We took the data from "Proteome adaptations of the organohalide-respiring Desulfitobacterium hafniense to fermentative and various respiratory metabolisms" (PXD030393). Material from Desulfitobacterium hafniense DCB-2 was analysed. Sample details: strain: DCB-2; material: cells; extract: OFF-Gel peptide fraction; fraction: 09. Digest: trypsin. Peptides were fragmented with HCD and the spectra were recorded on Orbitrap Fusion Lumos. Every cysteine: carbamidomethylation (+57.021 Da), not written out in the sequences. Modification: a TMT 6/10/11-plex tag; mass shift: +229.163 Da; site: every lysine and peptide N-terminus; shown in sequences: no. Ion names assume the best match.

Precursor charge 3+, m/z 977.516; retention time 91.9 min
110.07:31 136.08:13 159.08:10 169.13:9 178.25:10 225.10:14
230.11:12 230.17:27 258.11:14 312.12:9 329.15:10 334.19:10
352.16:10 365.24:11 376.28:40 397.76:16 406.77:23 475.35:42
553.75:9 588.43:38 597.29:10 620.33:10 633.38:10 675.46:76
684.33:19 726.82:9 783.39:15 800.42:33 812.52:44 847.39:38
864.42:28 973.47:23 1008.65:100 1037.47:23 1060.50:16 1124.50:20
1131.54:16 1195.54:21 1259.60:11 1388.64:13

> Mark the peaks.
376.28,y1 +K
475.35,y2 +V
588.43,y3 +L
675.46,y4 +S
812.52,y5 +H
406.77,y5++
1008.65,y7 +PV
597.29,b3 +YGM(ox)
684.33,b4 +S
847.39,b5 +Y
1037.47,b6 +W(kyn)
1124.50,b7 +S
1195.54,b8 +A
397.76,y5-H2O++
620.33,b4-CH4SO
783.39,b5-CH4SO
973.47,b6-CH4SO
1060.50,b7-CH4SO
1131.54,b8-CH4SO
1259.60,b9-CH4SO
1388.64,b10-CH4SO
365.24,a1
159.08,int(SA)
225.10,int(HS)
230.11,int(ATG)
258.11,int(QE)
329.15,int(AQE)
334.19,int(PVH)
633.38,int(PVHSLV)
110.07,immonium H
136.08,immonium Y
230.17,intact tag

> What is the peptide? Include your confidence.
YGM(ox)SYW(kyn)SAQEAATGAVPVHSLVK
ID confidence: 90%

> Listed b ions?
b3, b4, b5, b6, b7 and b8.

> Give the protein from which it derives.
Rhodanese domain protein (Dhaf_1508, B8FP35), residues 309 to 331.

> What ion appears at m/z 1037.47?
m/z 1037.47, ion b6, the first 6 residues (YGMSYW), charge 1+.